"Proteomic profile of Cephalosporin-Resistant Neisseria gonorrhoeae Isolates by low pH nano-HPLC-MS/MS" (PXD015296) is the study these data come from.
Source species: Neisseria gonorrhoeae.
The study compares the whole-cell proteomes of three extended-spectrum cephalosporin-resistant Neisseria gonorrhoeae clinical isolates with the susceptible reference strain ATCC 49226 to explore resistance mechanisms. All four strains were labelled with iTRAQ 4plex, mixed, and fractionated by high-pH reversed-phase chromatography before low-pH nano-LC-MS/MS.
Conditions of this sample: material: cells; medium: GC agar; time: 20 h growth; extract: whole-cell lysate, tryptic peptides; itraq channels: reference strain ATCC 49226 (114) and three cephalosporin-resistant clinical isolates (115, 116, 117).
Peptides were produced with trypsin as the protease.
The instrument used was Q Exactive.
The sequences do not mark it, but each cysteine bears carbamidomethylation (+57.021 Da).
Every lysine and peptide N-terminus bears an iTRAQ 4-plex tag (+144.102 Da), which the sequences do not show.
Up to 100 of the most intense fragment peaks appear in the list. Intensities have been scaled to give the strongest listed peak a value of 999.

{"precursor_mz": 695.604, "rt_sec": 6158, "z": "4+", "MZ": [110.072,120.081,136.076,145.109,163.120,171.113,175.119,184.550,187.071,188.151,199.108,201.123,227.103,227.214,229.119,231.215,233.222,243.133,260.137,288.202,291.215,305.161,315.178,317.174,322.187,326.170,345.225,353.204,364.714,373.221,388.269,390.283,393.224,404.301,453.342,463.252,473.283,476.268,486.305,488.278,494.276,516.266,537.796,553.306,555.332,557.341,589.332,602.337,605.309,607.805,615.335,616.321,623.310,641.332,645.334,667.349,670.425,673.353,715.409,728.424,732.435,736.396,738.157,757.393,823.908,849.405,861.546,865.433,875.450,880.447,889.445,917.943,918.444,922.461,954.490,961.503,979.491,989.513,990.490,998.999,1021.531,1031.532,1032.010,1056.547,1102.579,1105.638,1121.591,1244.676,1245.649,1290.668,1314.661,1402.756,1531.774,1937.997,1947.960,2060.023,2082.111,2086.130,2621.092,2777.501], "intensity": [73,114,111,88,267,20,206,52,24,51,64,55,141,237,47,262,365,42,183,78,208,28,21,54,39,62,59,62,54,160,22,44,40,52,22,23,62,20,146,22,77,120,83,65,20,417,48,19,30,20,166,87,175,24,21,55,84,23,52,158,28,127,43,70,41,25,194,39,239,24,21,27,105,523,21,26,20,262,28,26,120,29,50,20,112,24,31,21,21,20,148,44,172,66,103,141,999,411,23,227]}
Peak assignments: 175.119 y1; 322.187 y2; 393.224 y3; 494.276 y4; 623.310 y5; 736.396 y6; 865.433 y7; 922.461 y8; 1021.531 y9; 353.204 b2; 516.266 b3; 615.335 b4; 728.424 b5; 364.714 b5++; 875.450 b6; 989.513 b7; 1102.579 b8; 616.321 b9++; 305.161 y2-NH3; 476.268 y4-H2O; 605.309 y5-H2O; 1531.774 y14-NH3; 607.805 b9-NH3++; 1314.661 b10-H2O; 188.151 a1; 488.278 a3; 961.503 a7; 326.170 int. PEV; 110.072 immonium H; 120.081 immonium F; 136.076 immonium Y; 145.109 tag ion
Peptide: AHYVLM(ox)NIETTPEVVGELETAFR (fairly confident)
Monoisotopic mass: 2778.4020 Da | Intensity explained: 35% | Cleavages seen: 17 of 22 | Protein match: Small ribosomal subunit protein bS6 (rpsF, O07813) | Precursor neutral mass: 2778.387 Da